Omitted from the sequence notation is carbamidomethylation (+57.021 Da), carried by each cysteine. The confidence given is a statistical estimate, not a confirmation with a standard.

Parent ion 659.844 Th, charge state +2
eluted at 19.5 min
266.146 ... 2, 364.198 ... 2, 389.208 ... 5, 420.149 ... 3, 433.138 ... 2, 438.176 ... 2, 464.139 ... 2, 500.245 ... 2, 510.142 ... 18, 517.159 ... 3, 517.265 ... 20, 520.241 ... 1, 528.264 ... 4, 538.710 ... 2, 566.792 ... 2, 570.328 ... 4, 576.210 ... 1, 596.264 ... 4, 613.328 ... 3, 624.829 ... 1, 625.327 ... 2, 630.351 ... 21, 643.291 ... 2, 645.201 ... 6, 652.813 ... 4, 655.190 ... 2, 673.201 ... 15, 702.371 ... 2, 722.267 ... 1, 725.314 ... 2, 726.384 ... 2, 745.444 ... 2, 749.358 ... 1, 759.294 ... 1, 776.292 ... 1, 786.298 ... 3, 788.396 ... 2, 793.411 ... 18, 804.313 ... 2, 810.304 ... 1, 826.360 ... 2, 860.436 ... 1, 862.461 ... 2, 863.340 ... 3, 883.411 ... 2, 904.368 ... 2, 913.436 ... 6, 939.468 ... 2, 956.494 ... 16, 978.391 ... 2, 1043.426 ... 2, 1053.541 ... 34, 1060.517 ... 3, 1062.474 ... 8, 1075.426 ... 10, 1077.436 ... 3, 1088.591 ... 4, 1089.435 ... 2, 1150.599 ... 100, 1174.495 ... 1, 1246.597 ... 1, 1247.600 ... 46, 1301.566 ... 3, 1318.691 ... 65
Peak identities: [(570.328, "y5"), (788.396, "y7 +SM"), (956.494, "y9 +PA"), (1053.541, "y10 +P"), (1150.599, "y11 +P"), (266.146, "b3 +APP"), (749.358, "b8"), (939.468, "y9-NH3"), (566.792, "y11-H2O++")]
Plausible peptides:
#1 APPPPASMPLGQR: 40%
#2 none of these: 60%
Measured neutral mass: 1317.673 Da

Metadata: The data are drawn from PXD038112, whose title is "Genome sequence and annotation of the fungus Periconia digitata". The origin of the sample is Periconia digitata. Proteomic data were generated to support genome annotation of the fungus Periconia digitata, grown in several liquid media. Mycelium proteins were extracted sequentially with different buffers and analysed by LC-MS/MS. The sample: strain: Y3 (CNCM I-4278); material: mycelium. Enzymatic digestion was performed using trypsin. Run on timsTOF Pro.